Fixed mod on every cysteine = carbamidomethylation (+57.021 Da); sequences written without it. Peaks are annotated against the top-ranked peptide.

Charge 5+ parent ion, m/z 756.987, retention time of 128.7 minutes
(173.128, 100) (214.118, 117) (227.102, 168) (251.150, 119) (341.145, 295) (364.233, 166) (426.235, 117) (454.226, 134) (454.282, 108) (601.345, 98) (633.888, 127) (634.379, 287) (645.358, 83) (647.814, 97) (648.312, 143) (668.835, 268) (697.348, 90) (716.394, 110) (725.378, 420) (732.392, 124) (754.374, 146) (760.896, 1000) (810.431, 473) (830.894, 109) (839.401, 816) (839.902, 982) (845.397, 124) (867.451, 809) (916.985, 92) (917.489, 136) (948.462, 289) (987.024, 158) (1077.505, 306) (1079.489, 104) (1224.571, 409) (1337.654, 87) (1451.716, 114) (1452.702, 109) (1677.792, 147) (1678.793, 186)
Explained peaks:
mz,ion
454.282,y_4
601.345,y_5
732.392,y_6
948.462,y_8
1077.505,y_9
1224.571,y_10
1337.654,y_11
1677.792,y_14
839.401,y_14(2+)
754.374,y_20(3+)
364.233,b_3
668.835,b_11(2+)
725.378,b_12(2+)
760.896,b_13(2+)
810.431,b_14(2+)
867.451,b_15(2+)
916.985,b_16(2+)
830.894,y_14-NH3(2+)
214.118,internal VN
227.102,internal PE
251.150,internal LH
341.145,internal PEN
454.226,internal IPEN
839.902,y_14(2+)+i
917.489,b_16(2+)+i
1678.793,y_14+i
Best match: LLHEQEGERPFIAVNVASIPENLFESEMFGHIK
Estimated confidence: firm, 99%
Mods: none
Chemical formula: C171H262N44O51S
Monoisotopic mass: 3779.8981 Da
Explained intensity: 82%
Bond coverage: 15 of 32
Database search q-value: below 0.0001

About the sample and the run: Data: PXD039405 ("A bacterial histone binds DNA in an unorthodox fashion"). Recorded for this sample: organism: Bdellovibrio bacteriovorus; material: cells; extract: whole cell extract; method: Q Exactive, HCD, 120 min gradient. Enzyme used for proteolysis: trypsin. Fragmentation: HCD.